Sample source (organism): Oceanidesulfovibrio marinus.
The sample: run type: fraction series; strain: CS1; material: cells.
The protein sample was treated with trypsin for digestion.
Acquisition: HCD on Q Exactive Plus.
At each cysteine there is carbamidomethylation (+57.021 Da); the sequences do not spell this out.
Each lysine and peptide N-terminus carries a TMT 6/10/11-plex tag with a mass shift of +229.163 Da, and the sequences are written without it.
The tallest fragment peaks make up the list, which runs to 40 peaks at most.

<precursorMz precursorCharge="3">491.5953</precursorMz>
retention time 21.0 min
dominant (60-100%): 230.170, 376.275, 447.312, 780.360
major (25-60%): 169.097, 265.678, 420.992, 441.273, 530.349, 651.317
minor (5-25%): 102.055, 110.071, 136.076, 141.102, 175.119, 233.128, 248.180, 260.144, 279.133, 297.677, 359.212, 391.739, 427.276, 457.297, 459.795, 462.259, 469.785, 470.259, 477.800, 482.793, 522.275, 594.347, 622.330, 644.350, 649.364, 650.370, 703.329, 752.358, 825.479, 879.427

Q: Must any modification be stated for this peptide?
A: Yes, modified as follows: oxidation on M6.

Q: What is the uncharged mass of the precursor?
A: Evaluating 3 × (m/z − 1.00728) gives 1471.764 Da.

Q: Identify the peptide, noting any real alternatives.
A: {"EYEEVM(ox)AK": "99%"}

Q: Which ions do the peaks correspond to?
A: 102.055 [imm E], 136.076 [imm Y], 230.170 [whole tag], 265.678 [y3-CH4SO++], 297.677 [y3++], 359.212 [b1], 376.275 [y1], 447.312 [y2], 470.259 [p-CH4SO+++], 522.275 [b2], 530.349 [y3-CH4SO], 594.347 [y3], 651.317 [b3], 780.360 [b4], 879.427 [b5]

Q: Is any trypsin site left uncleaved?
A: No missed cleavages.